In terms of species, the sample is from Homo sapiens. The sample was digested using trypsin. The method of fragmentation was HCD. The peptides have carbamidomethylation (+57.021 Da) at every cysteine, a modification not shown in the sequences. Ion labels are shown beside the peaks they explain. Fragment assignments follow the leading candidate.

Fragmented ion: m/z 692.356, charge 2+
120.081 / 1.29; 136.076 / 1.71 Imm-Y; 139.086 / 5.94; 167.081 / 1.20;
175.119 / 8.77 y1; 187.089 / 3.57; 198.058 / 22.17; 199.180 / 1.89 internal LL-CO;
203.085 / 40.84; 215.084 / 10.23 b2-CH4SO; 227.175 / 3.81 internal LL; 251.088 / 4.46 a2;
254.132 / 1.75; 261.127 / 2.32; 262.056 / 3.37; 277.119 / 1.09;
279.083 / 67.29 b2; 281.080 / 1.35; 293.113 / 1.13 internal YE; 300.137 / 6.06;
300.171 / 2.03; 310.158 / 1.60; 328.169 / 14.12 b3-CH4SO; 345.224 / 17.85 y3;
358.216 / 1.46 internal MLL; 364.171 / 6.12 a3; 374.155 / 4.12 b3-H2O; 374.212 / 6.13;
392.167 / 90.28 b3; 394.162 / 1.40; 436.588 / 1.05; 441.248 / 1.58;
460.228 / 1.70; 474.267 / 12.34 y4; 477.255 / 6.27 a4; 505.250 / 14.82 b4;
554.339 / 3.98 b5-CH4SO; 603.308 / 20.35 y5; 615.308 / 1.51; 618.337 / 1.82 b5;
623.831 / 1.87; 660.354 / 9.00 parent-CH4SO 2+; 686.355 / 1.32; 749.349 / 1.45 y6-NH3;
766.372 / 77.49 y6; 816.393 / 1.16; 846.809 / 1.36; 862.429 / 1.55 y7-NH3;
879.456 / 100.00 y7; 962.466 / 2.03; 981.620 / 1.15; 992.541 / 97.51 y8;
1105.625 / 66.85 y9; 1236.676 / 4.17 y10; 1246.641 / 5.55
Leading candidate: M(+15.99)MLLLYEEGLR
Confidence: 0.65
Competing matches: MM(+15.99)LLLYEEGLR (confidence 0.30)
Same sequence; the site is what is uncertain.
Protein match: Tyrosyl-DNA phosphodiesterase 1 (TDP1, Q9NUW8) | Residues: 266-276